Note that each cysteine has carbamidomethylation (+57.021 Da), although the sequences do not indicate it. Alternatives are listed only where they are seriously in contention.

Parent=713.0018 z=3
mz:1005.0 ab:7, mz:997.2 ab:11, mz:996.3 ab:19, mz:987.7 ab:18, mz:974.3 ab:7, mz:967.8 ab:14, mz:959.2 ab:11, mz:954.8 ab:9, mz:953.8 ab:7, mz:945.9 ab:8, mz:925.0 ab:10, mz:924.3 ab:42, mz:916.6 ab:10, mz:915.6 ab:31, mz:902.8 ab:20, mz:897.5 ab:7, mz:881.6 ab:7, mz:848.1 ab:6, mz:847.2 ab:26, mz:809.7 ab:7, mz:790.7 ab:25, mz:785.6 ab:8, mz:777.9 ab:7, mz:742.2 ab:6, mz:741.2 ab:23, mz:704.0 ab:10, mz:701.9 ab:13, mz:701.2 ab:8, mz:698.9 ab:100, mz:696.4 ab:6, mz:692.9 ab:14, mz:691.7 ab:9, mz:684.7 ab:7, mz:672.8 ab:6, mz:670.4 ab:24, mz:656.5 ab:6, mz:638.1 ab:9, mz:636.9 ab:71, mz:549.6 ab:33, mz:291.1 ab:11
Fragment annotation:
- 291.1: y3 +SGK
- 549.6: y13^3
- 954.8: y15^2 +FD
- 636.9: y15^3
- 924.3: b14^2
- 967.8: b15^2 +S
- 996.3: b16^2 +G
- 741.2: b11-18^2
- 785.6: b12^2 or y7
Top candidate: [Carbamyl]-ADFDRFRCLQFAFESGK
Est. probability: 25%
Next best: none
Precursor neutral mass: 2135.984 Da

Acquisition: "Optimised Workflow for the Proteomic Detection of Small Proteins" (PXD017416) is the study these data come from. Sample organism: Bacillus subtilis subsp. subtilis str. 168. Sample conditions: strain: 168 trp+; material: cells; extract: Lys-C digest; method: LTQ Orbitrap Elite, CID. Fragmentation | CID. MS2 resolution: low (0.5 m/z tolerance).